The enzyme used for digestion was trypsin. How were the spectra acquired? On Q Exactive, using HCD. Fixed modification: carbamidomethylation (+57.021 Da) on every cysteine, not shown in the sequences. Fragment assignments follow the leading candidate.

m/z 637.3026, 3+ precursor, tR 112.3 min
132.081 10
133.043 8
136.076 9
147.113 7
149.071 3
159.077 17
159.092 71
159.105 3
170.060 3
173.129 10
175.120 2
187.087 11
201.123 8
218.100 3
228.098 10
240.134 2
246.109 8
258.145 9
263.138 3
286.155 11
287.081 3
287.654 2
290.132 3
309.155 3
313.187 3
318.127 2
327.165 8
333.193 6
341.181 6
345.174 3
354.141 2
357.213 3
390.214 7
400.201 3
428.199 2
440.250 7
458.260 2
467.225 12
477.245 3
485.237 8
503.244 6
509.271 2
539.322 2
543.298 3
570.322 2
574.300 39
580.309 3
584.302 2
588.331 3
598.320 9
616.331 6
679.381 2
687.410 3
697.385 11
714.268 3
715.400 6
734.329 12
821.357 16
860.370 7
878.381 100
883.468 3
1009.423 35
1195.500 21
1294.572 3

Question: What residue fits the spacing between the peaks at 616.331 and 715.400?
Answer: Gap 99.069: valine (V), residue mass 99.068.

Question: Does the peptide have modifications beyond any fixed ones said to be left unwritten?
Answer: Negative.

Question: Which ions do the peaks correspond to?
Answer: 147.11 y1+ +K, 333.19 y2+ +W, 390.21 y3+ +G, 477.25 y4+ +S, 574.30 y5+ +P, 287.65 y5++, 734.33 y6+ +C, 821.36 y7+ +S, 878.38 y8+ +G, 1009.42 y9+ +M, 1195.50 y10+ +W, 1294.57 y11+ +V, 159.08 b2+ +SA, 246.11 b3+ +S, 503.24 b6+ +LSG, 616.33 b7+ +I, 715.40 b8+ +V, 860.37 y8-H2O+, 228.10 b3-H2O+, 341.18 b4-H2O+, 485.24 b6-H2O+, 598.32 b7-H2O+, 697.39 b8-H2O+, 883.47 b9-H2O+, 588.33 a7+, 173.13 internal-SL-CO, 201.12 internal-SL, 240.13 internal-LSG-H2O, 258.15 internal-LSG, 286.16 internal-VW, 290.13 internal-WM-CO, 318.13 internal-WM, 345.17 internal-SLSG, 357.21 internal-SGIV, 133.04 immonium C(cam), 159.09 immonium W

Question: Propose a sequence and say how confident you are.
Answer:
- SASLSGIVWMGSCPSGWK: 99%

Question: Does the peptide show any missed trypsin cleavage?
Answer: No, none.

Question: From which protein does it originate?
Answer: N.vectensis toxin 1 5 (v1g113166, P0CH46), residues 53 to 70 (other genes whose proteins hold it: 4).